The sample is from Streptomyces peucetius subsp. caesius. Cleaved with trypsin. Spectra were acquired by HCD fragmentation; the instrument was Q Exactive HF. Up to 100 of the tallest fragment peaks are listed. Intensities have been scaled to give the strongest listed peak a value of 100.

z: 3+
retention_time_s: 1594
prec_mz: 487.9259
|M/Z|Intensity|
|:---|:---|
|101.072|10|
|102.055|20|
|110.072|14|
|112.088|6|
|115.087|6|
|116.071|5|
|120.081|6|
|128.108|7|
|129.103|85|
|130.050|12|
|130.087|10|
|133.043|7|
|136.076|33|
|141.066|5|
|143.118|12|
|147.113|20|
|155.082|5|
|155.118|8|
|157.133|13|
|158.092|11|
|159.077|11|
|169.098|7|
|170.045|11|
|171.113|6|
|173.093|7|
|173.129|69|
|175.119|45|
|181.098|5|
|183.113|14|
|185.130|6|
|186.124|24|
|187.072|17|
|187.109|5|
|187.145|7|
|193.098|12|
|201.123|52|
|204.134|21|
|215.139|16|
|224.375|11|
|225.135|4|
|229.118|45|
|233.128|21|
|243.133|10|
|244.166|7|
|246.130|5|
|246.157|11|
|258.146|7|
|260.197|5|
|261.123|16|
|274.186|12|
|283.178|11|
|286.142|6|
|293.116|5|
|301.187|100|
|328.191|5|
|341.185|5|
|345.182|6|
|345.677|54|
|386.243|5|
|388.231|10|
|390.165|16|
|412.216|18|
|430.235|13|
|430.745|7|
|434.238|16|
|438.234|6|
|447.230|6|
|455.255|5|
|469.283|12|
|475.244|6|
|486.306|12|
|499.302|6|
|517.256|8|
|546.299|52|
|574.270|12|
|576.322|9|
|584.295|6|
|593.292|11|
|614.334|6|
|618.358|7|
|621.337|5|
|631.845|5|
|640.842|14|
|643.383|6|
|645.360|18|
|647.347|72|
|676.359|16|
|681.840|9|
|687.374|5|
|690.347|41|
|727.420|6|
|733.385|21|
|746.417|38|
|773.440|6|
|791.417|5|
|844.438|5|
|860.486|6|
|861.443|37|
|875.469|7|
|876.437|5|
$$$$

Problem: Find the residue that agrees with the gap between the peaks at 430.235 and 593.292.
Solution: The residue mass of tyrosine (Y) is 163.063, which matches the gap of 163.057.

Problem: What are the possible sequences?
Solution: GKTVTVGEPYEPGK - near certain, 99%

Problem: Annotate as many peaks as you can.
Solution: 102.055 Imm-E | 129.103 y1-H2O | 130.087 y1-NH3 | 136.076 Imm-Y | 147.113 y1 | 169.098 b2-NH3 | 186.124 b2 | 187.109 y2-NH3 | 204.134 y2 | 258.146 internal-TVG | 283.178 y3-H2O | 286.142 internal-VGE | 301.187 y3 | 345.677 y6++ | 386.243 b4 | 390.165 internal-EPY | 412.216 y4-H2O | 430.235 y4 | 593.292 y5 | 643.383 b7 | 690.347 y6

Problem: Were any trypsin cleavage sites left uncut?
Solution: Missed cleavages: 1; C-terminal to K2.

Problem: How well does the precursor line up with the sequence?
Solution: The calculated value is m/z 487.9243, and the resulting error is +3.3 ppm.